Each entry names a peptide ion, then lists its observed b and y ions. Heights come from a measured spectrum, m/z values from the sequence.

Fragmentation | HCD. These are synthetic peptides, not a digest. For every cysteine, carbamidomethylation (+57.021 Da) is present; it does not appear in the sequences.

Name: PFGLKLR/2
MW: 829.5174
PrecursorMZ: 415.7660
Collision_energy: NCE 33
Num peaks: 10
175.119 38 y1
245.128 9 b2
288.203 7 y2
293.705 6 y5^2+
302.150 15 b3
367.240 15 y6^2+
416.298 24 y3
529.382 6 y4
586.404 100 y5
733.472 88 y6

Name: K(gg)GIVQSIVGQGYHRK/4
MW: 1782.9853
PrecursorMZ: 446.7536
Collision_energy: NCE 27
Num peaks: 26
147.113 3 y1
256.663 3 b4^2+
300.167 9 b2
303.214 3 y2
315.507 1 y8^3+
320.692 3 b5^2+
330.682 2 y5^2+
353.202 1 y9^3+
364.208 2 b6^2+
394.712 3 y6^2+
413.251 50 b3
423.222 49 y7^2+
440.273 6 y3
472.757 100 y8^2+
512.319 31 b4
572.815 64 y10^2+
603.336 3 y4
636.844 14 y11^2+
640.378 9 b5
660.358 15 y5
686.378 2 y12^2+
727.410 15 b6
788.416 3 y6
840.494 3 b7
845.438 13 y7
944.506 6 y8

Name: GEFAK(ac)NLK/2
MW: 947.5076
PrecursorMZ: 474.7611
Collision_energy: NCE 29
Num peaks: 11
147.113 14 y1
187.071 50 b2
260.197 7 y2
308.195 3 y5^2+
334.140 11 b3
374.240 24 y3
381.729 57 y6^2+
405.177 2 b4
544.345 60 y4
615.382 95 y5
762.451 100 y6

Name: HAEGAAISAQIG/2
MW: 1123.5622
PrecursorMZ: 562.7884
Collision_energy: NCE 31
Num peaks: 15
189.123 39 y2
209.103 5 b2
317.182 5 y3
325.666 11 b7^2+
338.146 4 b3
369.182 24 b8^2+
404.701 8 b9^2+
466.204 8 b5
468.730 3 b10^2+
525.272 9 b11^2+
537.242 47 b6
650.326 64 b7
737.358 29 b8
808.395 23 b9
936.453 100 b10

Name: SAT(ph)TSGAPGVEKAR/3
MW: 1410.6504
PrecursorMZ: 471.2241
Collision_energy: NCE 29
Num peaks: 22
159.076 20 b2
175.119 6 y1
187.629 1 y3^2+
246.156 5 y2
252.150 3 y4^2+
301.685 3 y5^2+
330.195 1 y6^2+
340.090 6 b3
374.251 12 y3
378.722 100 y7^2+
414.240 7 y8^2+
442.751 17 y9^2+
486.267 37 y10^2+
503.294 31 y4
536.791 18 y11^2+
602.362 7 y5
659.383 25 y6
756.436 56 y7
827.473 3 y8
884.495 7 y9
971.527 4 y10
1072.575 2 y11

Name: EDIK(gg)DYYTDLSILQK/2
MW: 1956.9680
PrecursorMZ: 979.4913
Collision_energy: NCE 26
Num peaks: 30
147.113 10 y1
245.077 13 b2
275.171 20 y2
358.161 12 b3
388.255 43 y3
501.340 14 y4
521.230 11 b7^2+
588.372 30 y5
600.299 28 b4
685.809 2 b10^2+
701.456 19 y6
715.326 22 b5
800.914 84 y12^2+
816.483 22 y7
857.457 47 y13^2+
878.389 19 b6
906.439 3 b14^2+
914.970 6 y14^2+
917.530 61 y8
1041.452 19 b7
1080.594 68 y9
1142.500 6 b8
1243.657 51 y10
1257.527 8 b9
1358.684 100 y11
1370.611 8 b10
1457.643 4 b11
1570.727 6 b12
1600.822 10 y12
1683.811 4 b13

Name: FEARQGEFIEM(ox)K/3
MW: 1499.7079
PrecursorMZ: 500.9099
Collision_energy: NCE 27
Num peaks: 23
147.113 3 y1
252.632 1 b4^2+
268.641 2 y4^2+
277.118 20 b2
294.148 12 y2
316.661 1 b5^2+
342.175 4 y5^2+
409.693 6 b7^2+
423.191 8 y3
483.227 3 b8^2+
504.257 1 b4
536.275 15 y4
577.287 5 y9^2+
604.291 7 b10^2+
612.806 100 y10^2+
632.315 1 b5
677.327 55 y11^2+
683.343 13 y5
689.337 5 b6
818.379 12 b7
869.407 1 y7
965.448 5 b8
1078.532 1 b9

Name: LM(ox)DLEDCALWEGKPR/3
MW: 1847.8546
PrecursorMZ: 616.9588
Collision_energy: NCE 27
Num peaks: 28
175.119 1 y1
261.127 15 b2
272.172 12 y2
293.669 1 y5^2+
376.154 14 b3
386.709 9 y6^2+
400.267 2 y3
443.251 4 y7^2+
457.288 20 y4
478.769 1 y8^2+
489.238 3 b4
558.785 9 y9^2+
586.331 21 y5
616.298 14 y10^2+
618.280 3 b5
680.819 24 y11^2+
733.307 2 b6
737.361 18 y12^2+
772.410 29 y6
794.875 100 y13^2+
868.393 21 y14^2+
885.494 8 y7
893.338 2 b7
956.531 3 y8
964.375 7 b8
1077.459 3 b9
1116.562 1 y9
1231.589 2 y10

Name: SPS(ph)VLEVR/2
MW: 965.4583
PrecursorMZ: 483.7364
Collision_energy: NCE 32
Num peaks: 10
175.119 30 y1
185.092 55 b2
258.661 8 y4^2+
274.187 62 y2
352.090 7 b3
403.230 44 y3
440.220 47 y7^2+
516.314 100 y4
615.382 48 y5
782.381 19 y6

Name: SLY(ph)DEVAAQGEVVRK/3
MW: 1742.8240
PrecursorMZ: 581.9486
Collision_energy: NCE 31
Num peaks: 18
147.113 20 y1
201.123 35 b2
303.214 9 y2
443.759 22 y8^2+
479.277 10 y9^2+
501.351 21 y4
528.812 7 y10^2+
593.333 7 y11^2+
630.393 11 y5
650.846 10 y12^2+
687.415 100 y6
688.223 35 b5
772.361 70 y13^2+
787.291 24 b6
815.473 42 y7
858.328 23 b7
886.510 32 y8
957.548 44 y9

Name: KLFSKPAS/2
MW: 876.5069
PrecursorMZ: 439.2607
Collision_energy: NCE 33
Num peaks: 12
106.050 3 y1
177.087 3 y2
242.186 13 b2
274.140 100 y3
386.739 3 b7^2+
389.255 6 b3
402.235 29 y4
476.287 13 b4
489.267 23 y5
604.382 13 b5
636.335 68 y6
749.419 32 y7